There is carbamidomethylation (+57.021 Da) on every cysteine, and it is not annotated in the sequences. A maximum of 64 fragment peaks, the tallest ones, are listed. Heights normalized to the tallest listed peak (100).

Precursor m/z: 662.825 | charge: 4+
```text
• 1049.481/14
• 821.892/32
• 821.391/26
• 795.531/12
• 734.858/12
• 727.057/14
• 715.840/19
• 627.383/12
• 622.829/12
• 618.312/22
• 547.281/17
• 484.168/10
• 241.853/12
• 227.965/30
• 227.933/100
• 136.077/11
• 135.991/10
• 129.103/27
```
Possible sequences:
  KFFQEEVVPNHAEW[Dioxidation]EKAGEVSR (prob. 35%)
Measured neutral mass: 2647.271 Da
Annotation: 821.892 y14 2+ M+1; 821.391 y14 2+; 618.312 y6; 715.840 y12 2+; 547.281 y5; 1049.481 y18 2+

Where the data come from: Organisms in this study: Mus musculus and Heterocephalus glaber. The sample: extract: in-gel tryptic digest. Protease for the digest: trypsin. Instrument: Orbitrap Exploris 480, HCD.